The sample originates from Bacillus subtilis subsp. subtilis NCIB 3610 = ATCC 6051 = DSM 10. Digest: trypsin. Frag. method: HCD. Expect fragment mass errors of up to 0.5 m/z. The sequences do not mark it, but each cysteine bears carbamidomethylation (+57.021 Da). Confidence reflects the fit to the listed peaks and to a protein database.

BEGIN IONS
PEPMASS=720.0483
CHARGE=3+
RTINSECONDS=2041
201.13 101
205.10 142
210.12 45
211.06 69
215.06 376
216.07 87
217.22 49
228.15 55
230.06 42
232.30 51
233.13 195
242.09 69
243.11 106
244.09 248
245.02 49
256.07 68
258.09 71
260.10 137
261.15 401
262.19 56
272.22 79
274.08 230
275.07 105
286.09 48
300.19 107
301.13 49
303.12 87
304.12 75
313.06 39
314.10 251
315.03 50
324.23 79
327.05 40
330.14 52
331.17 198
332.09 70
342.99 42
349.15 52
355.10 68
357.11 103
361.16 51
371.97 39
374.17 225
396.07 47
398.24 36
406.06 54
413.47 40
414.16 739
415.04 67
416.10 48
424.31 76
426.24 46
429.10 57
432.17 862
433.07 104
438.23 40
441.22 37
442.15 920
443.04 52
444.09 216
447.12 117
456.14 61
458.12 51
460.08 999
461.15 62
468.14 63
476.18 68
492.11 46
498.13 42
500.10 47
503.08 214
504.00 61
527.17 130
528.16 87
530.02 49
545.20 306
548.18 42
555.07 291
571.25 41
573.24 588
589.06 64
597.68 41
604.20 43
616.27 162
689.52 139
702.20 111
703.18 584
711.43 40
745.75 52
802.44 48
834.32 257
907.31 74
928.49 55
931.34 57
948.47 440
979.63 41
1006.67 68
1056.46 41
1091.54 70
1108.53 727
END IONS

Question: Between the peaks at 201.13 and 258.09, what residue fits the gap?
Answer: Subtraction gives 56.96, which matches the residue mass of glycine (G) (57.02).

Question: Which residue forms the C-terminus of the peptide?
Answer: Arginine, written R.

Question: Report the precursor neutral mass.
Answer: Subtract 1.00728 from the m/z and multiply the result by 3: 2157.123 Da.

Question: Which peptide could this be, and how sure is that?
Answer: TVGSPLLLPSHHDCMIKPR
Confidence: 95%

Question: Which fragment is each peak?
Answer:
| m/z | ion |
|---|---|
| 201.13 | b2+ |
| 258.09 | b3+ |
| 272.22 | y2+ |
| 414.16 | b12+++ |
| 442.15 | b5+ |
| 443.04 | b5+ 13C |
| 460.08 | y11+++ |
| 555.07 | b6+ |
| 573.24 | y14+++ |
| 689.52 | y11++ |
| 802.44 | y13++ |
| 979.63 | y17++ |
| 1056.46 | y8+ |

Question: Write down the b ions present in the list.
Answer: b2, b3, b5, b6 and b12.

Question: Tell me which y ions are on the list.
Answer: y2, y8, y11, y13, y14 and y17.

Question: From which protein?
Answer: NAD kinase 1 (ppnKA, O31612), residues 194 to 212.

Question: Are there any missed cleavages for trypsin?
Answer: No missed sites.